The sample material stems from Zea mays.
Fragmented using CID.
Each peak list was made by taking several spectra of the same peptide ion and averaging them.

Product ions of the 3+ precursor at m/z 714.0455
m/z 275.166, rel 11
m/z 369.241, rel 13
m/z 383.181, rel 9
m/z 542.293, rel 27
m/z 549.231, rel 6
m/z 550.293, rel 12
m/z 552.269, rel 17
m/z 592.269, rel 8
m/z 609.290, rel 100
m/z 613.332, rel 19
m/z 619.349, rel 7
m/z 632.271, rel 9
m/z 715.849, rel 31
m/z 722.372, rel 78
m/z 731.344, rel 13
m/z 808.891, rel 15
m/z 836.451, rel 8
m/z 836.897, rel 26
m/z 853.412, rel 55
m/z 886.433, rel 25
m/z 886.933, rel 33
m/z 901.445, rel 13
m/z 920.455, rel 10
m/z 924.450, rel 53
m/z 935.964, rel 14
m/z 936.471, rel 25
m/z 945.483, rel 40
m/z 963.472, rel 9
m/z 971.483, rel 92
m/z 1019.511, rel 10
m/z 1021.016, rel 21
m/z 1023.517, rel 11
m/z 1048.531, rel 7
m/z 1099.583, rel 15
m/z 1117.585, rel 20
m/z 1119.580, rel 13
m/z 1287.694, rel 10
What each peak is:
275.166,y3
552.269,y5
609.290,y6
722.372,y7
853.412,y8
924.450,y9
1023.517,y10
836.897,y17²⁺
886.433,y18²⁺
935.964,y19²⁺
971.483,y20²⁺
1021.016,y21²⁺
369.241,b4
1117.585,b12
1287.694,b14
592.269,y6-NH3
1099.583,b12-H2O
550.293,b12-H2O²⁺
886.933,y18²⁺ 13C
936.471,y19²⁺ 13C
Call: VVAVVGPHADATVAMIGNYAGK (confident)
Modifications: none; Formula: C95H154N26O28S; Theoretical neutral mass: 2139.1147 Da; Intensity explained: 72%